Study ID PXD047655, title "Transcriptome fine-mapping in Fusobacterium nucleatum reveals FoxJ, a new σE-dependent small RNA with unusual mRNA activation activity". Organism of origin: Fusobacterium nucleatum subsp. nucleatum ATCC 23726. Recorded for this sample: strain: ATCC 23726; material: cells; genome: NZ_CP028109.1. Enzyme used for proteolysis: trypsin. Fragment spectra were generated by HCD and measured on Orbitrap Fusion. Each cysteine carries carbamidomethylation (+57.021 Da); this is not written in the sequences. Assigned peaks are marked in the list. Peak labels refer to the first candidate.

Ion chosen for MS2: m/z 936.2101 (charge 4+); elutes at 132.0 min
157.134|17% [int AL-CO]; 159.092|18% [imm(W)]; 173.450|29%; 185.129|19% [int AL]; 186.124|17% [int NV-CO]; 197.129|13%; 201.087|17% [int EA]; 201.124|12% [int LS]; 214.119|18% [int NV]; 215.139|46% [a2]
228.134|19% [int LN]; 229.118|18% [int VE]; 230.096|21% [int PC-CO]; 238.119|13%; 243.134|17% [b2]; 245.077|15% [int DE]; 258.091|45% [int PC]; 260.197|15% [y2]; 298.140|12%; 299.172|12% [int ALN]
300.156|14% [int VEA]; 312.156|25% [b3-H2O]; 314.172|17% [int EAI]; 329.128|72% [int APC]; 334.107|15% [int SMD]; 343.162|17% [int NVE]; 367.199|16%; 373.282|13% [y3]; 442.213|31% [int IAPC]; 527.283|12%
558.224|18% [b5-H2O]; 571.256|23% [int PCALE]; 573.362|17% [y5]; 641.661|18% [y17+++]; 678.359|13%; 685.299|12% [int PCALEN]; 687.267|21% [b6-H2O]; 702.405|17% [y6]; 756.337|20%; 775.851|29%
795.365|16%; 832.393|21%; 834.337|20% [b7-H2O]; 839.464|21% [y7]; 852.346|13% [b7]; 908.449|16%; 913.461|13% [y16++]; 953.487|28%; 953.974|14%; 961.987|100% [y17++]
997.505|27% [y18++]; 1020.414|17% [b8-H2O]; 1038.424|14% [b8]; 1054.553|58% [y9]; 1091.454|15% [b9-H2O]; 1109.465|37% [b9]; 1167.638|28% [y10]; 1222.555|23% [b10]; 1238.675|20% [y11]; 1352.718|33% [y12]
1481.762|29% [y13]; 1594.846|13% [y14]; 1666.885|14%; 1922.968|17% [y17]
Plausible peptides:
- ELSMDEFWALNVEAIAPCALENAITNHEAELIK | 50%
- EISMDEFWALNVEAIAPCALENAITNHEAELIK | 50%
Mass alone cannot separate the I and L versions.
Neutral mass: 3740.811 Da